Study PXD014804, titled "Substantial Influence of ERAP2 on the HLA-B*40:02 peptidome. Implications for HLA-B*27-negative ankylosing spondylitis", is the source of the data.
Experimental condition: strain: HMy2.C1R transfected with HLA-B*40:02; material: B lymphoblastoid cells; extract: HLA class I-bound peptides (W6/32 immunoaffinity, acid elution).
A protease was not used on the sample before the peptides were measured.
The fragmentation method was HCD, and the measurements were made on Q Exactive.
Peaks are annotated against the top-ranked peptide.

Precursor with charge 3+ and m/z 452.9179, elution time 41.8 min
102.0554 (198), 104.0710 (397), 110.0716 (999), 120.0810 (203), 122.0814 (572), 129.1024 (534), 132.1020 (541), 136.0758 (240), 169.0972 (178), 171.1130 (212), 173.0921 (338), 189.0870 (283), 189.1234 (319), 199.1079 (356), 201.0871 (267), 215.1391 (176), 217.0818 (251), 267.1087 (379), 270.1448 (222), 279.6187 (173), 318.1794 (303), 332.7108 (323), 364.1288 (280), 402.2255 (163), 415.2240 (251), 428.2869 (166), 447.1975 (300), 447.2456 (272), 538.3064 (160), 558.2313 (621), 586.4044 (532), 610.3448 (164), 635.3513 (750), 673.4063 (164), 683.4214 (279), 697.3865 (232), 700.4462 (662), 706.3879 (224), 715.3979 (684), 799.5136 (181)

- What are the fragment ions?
  102.0554 (Imm-E), 110.0716 (Imm-H), 132.1020 (y1), 136.0758 (Imm-Y), 267.1087 (b2), 279.6187 (b4++), 447.2456 (prec-NH3+++), 558.2313 (b4), 586.4044 (y5), 610.3448 (y10++), 683.4214 (y6-NH3), 700.4462 (y6), 799.5136 (y7)

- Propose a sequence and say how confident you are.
  HEYQVNGKRIL
Probability: 99%

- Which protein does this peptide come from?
  Septin-9 (SEPTIN9, Q9UHD8), residues 504 to 514.

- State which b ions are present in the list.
  b2 and b4.

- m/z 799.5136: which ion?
  The identity of the m/z 799.5136 peak is y7: the last 7 residues (VNGKRIL), charge 1+.

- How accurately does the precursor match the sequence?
  By calculation the m/z is 452.9176, which means an error of +0.7 ppm.